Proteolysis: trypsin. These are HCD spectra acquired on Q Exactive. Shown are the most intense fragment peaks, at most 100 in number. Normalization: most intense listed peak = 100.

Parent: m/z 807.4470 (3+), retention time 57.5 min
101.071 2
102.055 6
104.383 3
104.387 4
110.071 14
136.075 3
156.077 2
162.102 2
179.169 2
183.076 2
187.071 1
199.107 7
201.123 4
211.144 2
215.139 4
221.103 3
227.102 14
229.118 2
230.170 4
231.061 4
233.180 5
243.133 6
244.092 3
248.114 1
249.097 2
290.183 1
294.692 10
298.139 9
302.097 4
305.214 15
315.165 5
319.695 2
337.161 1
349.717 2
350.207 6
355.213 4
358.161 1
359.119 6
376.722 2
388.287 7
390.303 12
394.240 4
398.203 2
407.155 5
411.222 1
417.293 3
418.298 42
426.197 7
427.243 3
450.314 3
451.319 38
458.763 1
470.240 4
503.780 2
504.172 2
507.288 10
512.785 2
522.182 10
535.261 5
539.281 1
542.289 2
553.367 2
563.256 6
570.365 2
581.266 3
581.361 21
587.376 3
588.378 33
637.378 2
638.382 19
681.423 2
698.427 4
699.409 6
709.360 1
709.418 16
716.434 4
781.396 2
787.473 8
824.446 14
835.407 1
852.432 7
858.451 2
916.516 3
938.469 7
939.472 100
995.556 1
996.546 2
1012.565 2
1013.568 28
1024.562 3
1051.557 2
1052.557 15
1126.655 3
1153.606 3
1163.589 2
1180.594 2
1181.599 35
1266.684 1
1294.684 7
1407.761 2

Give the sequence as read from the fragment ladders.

The precursor, m/z 807.4470 with charge state 3+, has neutral mass 2419.319 Da.

y ions in order from the C-terminus, measured from water plus a proton (19.018):
y1 451.319: +432.301 = K(+304.21)
y2 588.378: +137.059 = H
y3 716.434: +128.056 = Q
y4 787.473: +71.039 = A
y5 916.516: +129.043 = E
y6 1013.568: +97.052 = P
y7 1126.655: +113.087 = L/I
From the final y ion to the whole peptide (MH+): 1293.67 = a gap of unknown composition

The b ladder begins at 1.007 (a proton) and is read from the N-terminus:
b1 418.298: +417.291 = L/I with the terminal +304.21
b2 581.361: +163.063 = Y
b3 638.382: +57.021 = G
b4 709.418: +71.036 = A
b5 824.446: +115.028 = D
b6 939.472: +115.026 = D
b7 1052.557: +113.085 = L/I
b8 1181.599: +129.042 = E
b9 1294.684: +113.085 = L/I
b10 1407.761: +113.077 = L/I

[TMTpro]-IYGADDIELLPEAQHK[TMTpro], calculated mass 2419.324 Da, is the peptide that was matched. These steps cannot tell L from I.

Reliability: 99%
Interpreted peaks: immonium Q 101.07, immonium E 102.06, immonium H 110.07, immonium Y 136.08, internal AD 187.07, internal PE-CO 199.11, internal DI-CO 201.12, internal LP 211.14, internal IE-CO 215.14, internal PE 227.10, internal DI 229.12, internal DD 231.06, internal IE 243.13, internal GAD 244.09, y2²⁺ 294.69, internal PEA 298.14, internal ADD 302.10, tag ion 305.21, internal AQH 337.16, y3-NH3²⁺ 350.21, internal DIE 358.16, internal GADD 359.12, a1 390.30, y4²⁺ 394.24, internal YGAD 407.16, internal LPEA 411.22, b1 418.30, internal PEAQ 426.20, y1 451.32, y5²⁺ 458.76, y6²⁺ 507.29, a2 553.37, internal PEAQH 563.26, y2-H2O 570.37, b2 581.36, y2 588.38, b3 638.38, a4 681.42, y3-H2O 698.43, y3-NH3 699.41, b4 709.42, y3 716.43, y4 787.47, b5 824.45, y5 916.52, b6 939.47, y6-H2O 995.56, y6-NH3 996.55, y6 1013.57, a7 1024.56, b7 1052.56, y7 1126.66, a8 1153.61, b8-H2O 1163.59, b8 1181.60, a9 1266.68, b9 1294.68, b10 1407.76